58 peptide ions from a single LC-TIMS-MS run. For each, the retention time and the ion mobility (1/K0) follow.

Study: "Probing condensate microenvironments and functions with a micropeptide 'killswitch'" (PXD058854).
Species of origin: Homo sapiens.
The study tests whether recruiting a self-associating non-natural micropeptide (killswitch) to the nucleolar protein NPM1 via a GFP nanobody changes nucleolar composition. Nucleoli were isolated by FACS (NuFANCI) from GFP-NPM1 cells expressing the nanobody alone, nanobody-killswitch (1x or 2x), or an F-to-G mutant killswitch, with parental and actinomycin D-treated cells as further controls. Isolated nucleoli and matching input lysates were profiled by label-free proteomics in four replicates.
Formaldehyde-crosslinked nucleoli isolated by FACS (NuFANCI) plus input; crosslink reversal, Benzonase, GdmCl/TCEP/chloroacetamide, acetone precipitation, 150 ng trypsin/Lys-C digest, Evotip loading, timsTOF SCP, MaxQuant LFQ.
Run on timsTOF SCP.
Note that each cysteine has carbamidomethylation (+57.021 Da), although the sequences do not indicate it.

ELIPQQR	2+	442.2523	18.6	0.785
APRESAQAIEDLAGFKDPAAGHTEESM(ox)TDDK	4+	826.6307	33.6	0.997
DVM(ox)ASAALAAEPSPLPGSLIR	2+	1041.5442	46.5	1.171
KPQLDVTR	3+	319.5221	14.1	0.661
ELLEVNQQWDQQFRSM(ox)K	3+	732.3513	38.9	0.900
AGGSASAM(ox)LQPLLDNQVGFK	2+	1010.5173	42.8	1.184
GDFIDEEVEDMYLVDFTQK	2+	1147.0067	57.8	1.281
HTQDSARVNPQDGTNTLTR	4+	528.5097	15.4	0.836
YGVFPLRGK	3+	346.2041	28.2	0.707
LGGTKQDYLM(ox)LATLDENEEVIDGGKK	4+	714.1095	39.8	0.930
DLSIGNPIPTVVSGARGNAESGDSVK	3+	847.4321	41.6	1.018
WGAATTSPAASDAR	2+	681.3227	18.4	0.933
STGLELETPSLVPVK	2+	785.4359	44.7	1.044
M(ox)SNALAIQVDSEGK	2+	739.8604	27.4	0.968
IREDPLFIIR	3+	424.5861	40.7	0.757
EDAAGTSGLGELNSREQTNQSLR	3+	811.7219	25.7	0.932
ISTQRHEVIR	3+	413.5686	11.5	0.759
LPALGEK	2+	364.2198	31.9	0.722
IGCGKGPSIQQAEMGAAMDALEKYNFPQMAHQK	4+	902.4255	40.2	1.048
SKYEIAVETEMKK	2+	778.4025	22.3	1.098
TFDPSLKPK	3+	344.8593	19.8	0.703
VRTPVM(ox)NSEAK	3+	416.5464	11.5	0.700
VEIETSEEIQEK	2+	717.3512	22.6	0.999
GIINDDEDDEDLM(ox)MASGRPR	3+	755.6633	31.3	0.987
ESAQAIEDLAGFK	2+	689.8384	39.6	0.974
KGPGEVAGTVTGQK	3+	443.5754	14.4	0.777
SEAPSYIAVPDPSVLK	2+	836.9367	42.6	1.042
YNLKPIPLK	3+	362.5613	29.5	0.748
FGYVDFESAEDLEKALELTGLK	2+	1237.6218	61.9	1.417
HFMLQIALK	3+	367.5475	19.4	0.697
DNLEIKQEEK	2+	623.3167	14.3	0.954
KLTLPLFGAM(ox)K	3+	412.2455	41.3	0.724
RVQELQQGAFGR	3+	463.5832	19.6	0.740
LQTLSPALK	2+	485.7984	27.6	0.811
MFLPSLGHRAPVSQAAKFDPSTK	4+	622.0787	35.1	0.921
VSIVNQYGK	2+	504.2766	20.5	0.861
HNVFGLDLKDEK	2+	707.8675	30.6	1.026
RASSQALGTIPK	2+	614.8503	18.0	0.968
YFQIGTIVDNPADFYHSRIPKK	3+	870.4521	41.9	1.051
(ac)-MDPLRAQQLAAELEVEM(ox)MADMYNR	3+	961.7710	62.9	1.171
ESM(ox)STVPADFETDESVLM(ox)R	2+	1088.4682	37.6	1.205
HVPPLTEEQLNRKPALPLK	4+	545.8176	30.9	0.886
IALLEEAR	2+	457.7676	30.7	0.812
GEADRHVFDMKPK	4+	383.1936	16.7	0.701
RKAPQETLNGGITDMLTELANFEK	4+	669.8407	57.5	0.951
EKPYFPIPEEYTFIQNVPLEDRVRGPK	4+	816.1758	48.2	0.983
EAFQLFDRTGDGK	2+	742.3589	33.3	1.006
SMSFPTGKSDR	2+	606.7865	17.9	0.921
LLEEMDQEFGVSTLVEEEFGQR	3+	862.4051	59.1	1.079
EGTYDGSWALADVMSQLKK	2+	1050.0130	51.5	1.316
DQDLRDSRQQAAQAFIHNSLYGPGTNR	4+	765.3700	35.0	0.971
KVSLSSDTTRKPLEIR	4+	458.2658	21.1	0.792
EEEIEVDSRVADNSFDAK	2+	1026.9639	29.4	1.299
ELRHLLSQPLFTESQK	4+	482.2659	36.2	0.806
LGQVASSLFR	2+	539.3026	35.2	0.856
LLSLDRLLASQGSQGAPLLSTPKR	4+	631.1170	47.7	0.928
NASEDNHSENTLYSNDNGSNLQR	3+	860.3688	17.9	0.931
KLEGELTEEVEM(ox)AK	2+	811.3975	27.4	1.059